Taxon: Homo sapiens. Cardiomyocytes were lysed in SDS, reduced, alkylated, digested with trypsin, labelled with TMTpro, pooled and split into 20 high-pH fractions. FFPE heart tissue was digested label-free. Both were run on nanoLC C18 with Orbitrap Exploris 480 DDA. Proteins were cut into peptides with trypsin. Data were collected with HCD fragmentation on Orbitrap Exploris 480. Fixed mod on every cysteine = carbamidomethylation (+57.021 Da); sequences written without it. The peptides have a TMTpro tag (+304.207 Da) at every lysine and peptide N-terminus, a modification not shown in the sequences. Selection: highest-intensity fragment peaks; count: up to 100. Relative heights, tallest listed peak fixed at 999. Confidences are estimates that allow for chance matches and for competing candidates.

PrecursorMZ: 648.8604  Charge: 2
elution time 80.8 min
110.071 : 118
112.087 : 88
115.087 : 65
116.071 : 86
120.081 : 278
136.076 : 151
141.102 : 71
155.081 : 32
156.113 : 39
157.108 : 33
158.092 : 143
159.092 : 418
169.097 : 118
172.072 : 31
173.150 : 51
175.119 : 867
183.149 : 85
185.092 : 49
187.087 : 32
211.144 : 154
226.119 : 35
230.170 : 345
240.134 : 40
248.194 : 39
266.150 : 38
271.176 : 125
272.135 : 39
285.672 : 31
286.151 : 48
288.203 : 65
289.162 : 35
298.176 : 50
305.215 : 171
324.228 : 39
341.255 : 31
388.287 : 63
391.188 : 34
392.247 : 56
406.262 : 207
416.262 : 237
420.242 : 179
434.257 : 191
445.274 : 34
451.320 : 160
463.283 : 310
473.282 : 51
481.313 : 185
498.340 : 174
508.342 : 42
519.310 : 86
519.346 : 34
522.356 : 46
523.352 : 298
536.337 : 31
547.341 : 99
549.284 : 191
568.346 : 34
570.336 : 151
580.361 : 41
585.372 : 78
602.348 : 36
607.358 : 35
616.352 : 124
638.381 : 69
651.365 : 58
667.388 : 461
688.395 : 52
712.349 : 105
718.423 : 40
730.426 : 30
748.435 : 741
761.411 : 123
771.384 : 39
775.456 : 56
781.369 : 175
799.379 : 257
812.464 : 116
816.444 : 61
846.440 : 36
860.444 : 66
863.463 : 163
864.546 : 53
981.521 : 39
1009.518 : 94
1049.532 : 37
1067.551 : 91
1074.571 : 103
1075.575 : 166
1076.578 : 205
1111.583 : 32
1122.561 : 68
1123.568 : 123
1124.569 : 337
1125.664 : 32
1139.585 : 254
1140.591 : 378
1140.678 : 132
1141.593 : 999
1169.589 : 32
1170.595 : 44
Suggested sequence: EDYSPLIR [99%]
Modifications: only the fixed ones; Elemental formula: C52[13C]7H94N12[15N]2O18; Monoisotopic mass: 1295.7046 Da; Precursor error: +1.3 ppm; Share of listed intensity explained: 34%; Bonds covered: 6 of 7; From protein: Ubiquitin-protein ligase E3A (UBE3A, Q05086); Protein positions: 144-151; Protein's organism: Homo sapiens; Observed mass: 1295.706 Da; Stretches of unproven order: P5-L6
Ion assignments: immonium R-NH3 112.087; immonium Y 136.076; y1-H2O 157.108; y1-NH3 158.092; y1 175.119; y2-NH3 271.176; y2 288.203; internal SPL 298.176; intact tag 305.215; internal PLI 324.228; a1 406.262; b1 434.257; y4-NH3 481.313; y4 498.340; b2 549.284; y5-NH3 568.346; y5 585.372; b3 712.349; y6-H2O 730.426; y6 748.435; a4 771.384; b4-H2O 781.369; b4 799.379; y7-NH3 846.440; y7 863.463; a6 981.521; b6 1009.518